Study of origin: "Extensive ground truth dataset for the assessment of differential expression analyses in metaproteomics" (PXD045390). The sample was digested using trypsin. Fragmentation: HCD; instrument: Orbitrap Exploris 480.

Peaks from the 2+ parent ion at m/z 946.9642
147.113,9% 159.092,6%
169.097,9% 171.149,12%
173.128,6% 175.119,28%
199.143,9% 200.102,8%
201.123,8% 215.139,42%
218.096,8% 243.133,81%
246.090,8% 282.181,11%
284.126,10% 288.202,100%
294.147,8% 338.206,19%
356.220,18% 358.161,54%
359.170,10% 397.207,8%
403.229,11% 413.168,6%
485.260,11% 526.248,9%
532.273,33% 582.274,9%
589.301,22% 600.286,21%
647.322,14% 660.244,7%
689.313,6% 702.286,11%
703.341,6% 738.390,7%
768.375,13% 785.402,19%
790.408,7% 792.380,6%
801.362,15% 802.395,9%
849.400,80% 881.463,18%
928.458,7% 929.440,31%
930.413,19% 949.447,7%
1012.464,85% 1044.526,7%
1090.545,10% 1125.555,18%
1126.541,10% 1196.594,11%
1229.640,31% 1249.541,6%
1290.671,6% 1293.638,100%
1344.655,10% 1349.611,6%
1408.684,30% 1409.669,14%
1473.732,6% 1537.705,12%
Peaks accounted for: 147.113 is y1 +K | 294.147 is y2 +M(+15.99) | 849.400 is y7 | 1012.464 is y8 +Y | 1125.555 is y9 +I | 1196.594 is y10 +A | 1293.638 is y11 +P | 647.322 is y11^2 | 1537.705 is y13 +ED | 243.133 is b2 +EI | 356.220 is b3 +L | 485.260 is b4 +E | 600.286 is b5 +D | 768.375 is b7 +PA | 881.463 is b8 +I | 1044.526 is b9 +Y | 785.402 is y7-CH4SO | 1229.640 is y11-CH4SO | 338.206 is b3-H2O | 582.274 is b5-H2O | 215.139 is a2 | 169.097 is PA internal | 282.181 is PAI internal | 284.126 is DPA internal | 358.161 is LED internal | 397.207 is DPAI internal | 413.168 is EDPA internal
Suggested sequence: EILEDPAIYPTEEVM(+15.99)K (prob. 99%)
Monoisotopic mass: 1891.9125 Da
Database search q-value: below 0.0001
Residues whose order the peaks leave open: E1-I2, P10-V14